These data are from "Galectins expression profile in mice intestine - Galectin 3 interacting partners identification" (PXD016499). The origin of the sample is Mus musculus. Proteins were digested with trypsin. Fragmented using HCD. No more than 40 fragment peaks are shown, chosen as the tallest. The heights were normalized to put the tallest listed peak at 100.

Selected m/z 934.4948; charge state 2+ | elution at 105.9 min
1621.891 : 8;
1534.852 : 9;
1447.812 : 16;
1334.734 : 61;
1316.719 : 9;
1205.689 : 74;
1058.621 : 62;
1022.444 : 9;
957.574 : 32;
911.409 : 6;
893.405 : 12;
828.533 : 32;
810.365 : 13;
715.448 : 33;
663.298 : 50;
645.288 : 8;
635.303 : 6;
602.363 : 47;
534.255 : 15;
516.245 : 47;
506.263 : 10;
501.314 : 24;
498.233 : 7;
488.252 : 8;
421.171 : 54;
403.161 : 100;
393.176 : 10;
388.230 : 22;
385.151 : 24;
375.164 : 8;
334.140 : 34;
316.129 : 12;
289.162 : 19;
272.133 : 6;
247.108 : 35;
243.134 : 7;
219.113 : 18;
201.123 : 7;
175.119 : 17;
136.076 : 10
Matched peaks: 175.119 [y1] | 289.162 [y2] | 388.230 [y3] | 501.314 [y4] | 602.363 [y5] | 715.448 [y6] | 828.533 [y7] | 957.574 [y8] | 1058.621 [y9] | 1205.689 [y10] | 1334.734 [y11] | 1447.812 [y12] | 1534.852 [y13] | 1621.891 [y14] | 247.108 [b2] | 334.140 [b3] | 421.171 [b4] | 534.255 [b5] | 663.298 [b6] | 810.365 [b7] | 911.409 [b8] | 272.133 [y2-NH3] | 1316.719 [y11-H2O] | 316.129 [b3-H2O] | 403.161 [b4-H2O] | 516.245 [b5-H2O] | 645.288 [b6-H2O] | 893.405 [b8-H2O] | 1022.444 [b9-H2O] | 219.113 [a2] | 393.176 [a4] | 506.263 [a5] | 635.303 [a6] | 201.123 [int(SL)] | 243.134 [int(LE)] | 136.076 [Y immonium]
Peptide: [Delta:H(2)C(2)]-YGSSLEFTELLTLVNR
Estimated probability: 90%
Close rivals: none
Modifications: an acetaldehyde adduct on the N-terminus
Mass error: +1.2 ppm
Matched intensity: 95%
Backbone bonds with an ion: 14 of 15
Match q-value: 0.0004
Species: Mus musculus
Residues whose order the peaks leave open: Y1-G2